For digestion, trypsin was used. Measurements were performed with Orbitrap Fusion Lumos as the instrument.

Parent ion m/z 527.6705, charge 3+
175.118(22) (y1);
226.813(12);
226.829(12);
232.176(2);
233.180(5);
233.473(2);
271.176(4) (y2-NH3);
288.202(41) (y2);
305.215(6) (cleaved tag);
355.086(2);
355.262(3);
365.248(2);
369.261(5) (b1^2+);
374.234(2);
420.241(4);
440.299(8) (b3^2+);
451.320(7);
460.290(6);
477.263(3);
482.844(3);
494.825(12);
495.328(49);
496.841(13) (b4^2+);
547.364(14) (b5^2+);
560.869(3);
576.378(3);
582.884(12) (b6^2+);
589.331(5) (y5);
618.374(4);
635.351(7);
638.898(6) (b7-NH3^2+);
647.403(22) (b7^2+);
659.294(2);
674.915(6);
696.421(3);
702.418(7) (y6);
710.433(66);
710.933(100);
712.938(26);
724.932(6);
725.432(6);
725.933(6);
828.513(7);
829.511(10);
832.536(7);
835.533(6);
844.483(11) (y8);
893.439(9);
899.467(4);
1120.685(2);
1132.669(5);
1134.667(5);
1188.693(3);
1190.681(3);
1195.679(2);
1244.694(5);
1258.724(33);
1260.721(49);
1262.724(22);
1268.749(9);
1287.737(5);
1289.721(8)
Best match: (tmtpro)-K(tmtpro)AAITAEIR, 0.99
Modified residues: a TMTpro tag on the N-terminus and a TMTpro tag on K1 | Molecular formula: C58[13C]14H127N15[15N]4O19 | Monoisotopic mass: 1579.9907 Da | Precursor error: -0.6 ppm | Explained intensity: 24% | Cleavages seen: 7 of 8 | Order not shown by the fragments: none